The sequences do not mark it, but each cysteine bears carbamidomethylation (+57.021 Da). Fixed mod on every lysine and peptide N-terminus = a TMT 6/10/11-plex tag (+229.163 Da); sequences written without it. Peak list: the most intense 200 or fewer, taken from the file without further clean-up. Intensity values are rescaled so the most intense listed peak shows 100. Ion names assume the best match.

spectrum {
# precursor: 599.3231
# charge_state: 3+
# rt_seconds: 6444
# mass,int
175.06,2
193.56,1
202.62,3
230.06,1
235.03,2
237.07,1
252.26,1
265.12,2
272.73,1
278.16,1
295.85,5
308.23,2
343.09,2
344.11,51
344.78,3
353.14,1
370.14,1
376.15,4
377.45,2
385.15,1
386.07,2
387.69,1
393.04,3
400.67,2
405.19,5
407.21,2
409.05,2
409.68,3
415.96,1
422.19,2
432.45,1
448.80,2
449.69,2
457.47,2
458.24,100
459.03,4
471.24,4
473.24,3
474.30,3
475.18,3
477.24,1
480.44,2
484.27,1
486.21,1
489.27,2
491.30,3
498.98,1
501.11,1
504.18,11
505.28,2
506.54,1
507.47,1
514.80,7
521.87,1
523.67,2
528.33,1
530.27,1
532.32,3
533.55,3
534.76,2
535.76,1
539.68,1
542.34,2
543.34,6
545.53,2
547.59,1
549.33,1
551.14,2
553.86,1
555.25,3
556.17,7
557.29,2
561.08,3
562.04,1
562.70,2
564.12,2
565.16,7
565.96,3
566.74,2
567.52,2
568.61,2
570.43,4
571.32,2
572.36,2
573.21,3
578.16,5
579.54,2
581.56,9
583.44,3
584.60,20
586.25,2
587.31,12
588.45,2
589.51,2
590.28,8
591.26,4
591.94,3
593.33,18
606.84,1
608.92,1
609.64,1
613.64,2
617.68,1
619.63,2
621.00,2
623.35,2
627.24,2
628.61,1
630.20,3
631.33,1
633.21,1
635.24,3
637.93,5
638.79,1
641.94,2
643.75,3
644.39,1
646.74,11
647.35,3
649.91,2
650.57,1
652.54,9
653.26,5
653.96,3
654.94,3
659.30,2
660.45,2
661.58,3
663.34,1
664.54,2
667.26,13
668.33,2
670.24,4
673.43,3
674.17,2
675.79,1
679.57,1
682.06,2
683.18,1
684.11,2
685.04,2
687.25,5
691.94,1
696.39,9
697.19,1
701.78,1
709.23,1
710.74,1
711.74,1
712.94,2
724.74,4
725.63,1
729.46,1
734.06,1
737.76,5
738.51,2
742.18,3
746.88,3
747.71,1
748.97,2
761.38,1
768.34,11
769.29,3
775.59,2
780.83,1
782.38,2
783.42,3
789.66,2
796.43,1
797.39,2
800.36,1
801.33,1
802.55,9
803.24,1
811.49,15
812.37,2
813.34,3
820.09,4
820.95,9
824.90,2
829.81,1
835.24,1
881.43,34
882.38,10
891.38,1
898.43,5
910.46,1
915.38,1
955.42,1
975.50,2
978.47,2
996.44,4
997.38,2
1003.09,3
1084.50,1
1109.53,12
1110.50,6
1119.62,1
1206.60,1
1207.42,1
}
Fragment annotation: y3 405.19, y4 504.18, y5 667.26, y6 768.34, y7 881.43, y8 996.44, y9 1109.53, b3^2 344.11, b5^2 458.24, b6^2 514.80, b8^2 646.74, b9^2 696.39, b10^2 746.88, b11^2 811.49, b4-17 783.42, b5-17 898.43, b11-18^2 802.55, a3 659.30, prec-18^3 593.33, y4+i 505.28, y5+i 668.33, y6+i 769.29, y7+i 882.38, y8+i 997.38, y9+i 1110.50
Rank 1: RWDLDLTYVTER
ID confidence: 0.99
PTMs: only the fixed ones; Molecular formula: C78[13C]4H127N20[15N]O24; Explained intensity: 46%; Cleavages seen: 9 of 11; Protein's organism: Homo sapiens; Order not shown by the fragments: R1-D3

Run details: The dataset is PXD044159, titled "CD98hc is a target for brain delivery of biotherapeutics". Source species: Homo sapiens. Proteins were subjected to digestion with trypsin. MS/MS on Orbitrap Fusion, fragmentation by CID. The fragment scans are low resolution (about ±0.5 m/z).